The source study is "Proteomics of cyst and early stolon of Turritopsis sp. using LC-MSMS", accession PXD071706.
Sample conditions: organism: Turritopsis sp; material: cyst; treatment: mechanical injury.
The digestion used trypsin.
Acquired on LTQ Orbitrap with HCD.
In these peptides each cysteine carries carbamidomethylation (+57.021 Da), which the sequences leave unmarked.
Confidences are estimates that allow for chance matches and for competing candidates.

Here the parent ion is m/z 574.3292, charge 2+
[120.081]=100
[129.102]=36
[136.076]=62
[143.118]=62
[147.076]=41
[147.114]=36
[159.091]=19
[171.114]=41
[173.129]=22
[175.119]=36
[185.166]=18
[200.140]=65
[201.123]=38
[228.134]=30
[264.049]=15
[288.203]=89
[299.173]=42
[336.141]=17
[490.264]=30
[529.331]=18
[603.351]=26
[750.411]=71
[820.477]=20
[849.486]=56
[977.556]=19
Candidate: GLQVFISDIR
P(correct): 99%
Not ruled out: none in contention
Mods: none; Chemical formula: C52H86N14O15; Calculated mass: 1146.6397 Da; Cleavages seen: 7 of 9; Measured neutral mass: 1146.644 Da; Residues the ladder does not order: G1-L2, S7-D8
Fragment matches: 120.081 imm. F | 143.118 a2 | 171.114 b2 | 173.129 internal-IS-CO | 175.119 y1 | 200.140 internal-QV-CO | 201.123 internal-IS | 228.134 internal-QV | 288.203 y2 | 299.173 b3 | 490.264 y4 | 603.351 y5 | 750.411 y6 | 849.486 y7 | 977.556 y8